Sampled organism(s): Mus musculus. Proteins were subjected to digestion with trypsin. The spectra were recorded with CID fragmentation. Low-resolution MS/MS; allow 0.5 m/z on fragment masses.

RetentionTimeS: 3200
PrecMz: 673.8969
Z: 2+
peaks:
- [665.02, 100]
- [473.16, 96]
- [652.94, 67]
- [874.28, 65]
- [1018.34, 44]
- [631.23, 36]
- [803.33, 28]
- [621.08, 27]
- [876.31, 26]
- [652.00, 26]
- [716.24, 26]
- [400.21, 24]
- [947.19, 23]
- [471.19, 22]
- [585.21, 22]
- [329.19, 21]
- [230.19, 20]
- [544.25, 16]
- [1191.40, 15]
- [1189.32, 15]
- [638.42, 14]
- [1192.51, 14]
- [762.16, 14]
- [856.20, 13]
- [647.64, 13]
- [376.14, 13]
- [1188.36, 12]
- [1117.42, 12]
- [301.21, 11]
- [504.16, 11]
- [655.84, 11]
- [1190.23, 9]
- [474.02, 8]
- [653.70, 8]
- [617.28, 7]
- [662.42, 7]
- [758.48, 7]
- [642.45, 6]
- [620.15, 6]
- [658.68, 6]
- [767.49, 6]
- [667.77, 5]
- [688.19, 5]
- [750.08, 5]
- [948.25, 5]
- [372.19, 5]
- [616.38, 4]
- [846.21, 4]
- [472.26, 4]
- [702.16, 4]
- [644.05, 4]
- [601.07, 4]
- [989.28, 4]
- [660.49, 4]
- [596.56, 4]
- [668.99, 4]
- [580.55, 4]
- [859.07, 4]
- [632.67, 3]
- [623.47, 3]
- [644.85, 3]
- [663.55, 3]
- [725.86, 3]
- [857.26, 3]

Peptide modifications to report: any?
Reportable modification: yes; a TMT 6/10/11-plex tag on the N-terminus and a TMT 6/10/11-plex tag on K9.

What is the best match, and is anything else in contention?
[TMT6plex]-VAANMSAPK[TMT6plex] (high, 99%)

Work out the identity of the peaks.
301.21 a1, 329.19 b1, 372.19 a2, 376.14 y1, 400.21 b2, 471.19 b3, 472.26 b3 M+1, 473.16 y2, 474.02 y2 M+1, 544.25 y3, 585.21 b4, 631.23 y4, 665.02 p-H2O++, 716.24 b5, 762.16 y5, 803.33 b6, 874.28 b7, 876.31 y6, 1018.34 y8

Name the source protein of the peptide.
NAC-alpha domain-containing protein 1 (Nacad, Q5SWP3), residues 975 to 983.